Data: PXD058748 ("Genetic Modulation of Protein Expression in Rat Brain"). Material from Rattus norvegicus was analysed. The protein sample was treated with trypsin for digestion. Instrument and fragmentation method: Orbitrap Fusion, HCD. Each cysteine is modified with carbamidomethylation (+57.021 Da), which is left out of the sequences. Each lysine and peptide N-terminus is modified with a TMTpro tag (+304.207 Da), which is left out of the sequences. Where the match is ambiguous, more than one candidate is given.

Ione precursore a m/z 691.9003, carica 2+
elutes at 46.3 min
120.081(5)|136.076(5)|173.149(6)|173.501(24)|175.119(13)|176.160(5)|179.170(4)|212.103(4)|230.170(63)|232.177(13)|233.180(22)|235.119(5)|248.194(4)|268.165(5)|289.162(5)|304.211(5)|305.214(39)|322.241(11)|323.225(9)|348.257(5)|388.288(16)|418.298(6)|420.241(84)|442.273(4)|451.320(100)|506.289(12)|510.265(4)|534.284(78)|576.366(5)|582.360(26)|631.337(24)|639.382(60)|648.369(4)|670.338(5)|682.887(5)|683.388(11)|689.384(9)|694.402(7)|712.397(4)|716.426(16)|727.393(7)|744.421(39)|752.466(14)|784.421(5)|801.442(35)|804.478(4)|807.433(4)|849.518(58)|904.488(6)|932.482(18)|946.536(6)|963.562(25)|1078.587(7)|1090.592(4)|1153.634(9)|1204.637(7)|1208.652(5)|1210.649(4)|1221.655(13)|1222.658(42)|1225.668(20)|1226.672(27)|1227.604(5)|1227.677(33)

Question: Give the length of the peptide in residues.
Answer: 7 amino acid residues.

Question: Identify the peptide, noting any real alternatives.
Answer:
1) DNPLGMK (prob. 99%)

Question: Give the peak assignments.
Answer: 451.32 y1, 582.36 y2, 639.38 y3, 752.47 y4, 849.52 y5, 963.56 y6, 420.24 b1, 534.28 b2, 631.34 b3, 744.42 b4, 801.44 b5, 932.48 b6, 946.54 y6-NH3, 727.39 b4-NH3, 784.42 b5-NH3, 506.29 a2, 716.43 a4, 904.49 a6, 683.39 p-NH3²⁺, 212.10 int(NP), 268.17 int(PLG), 305.21 tag ion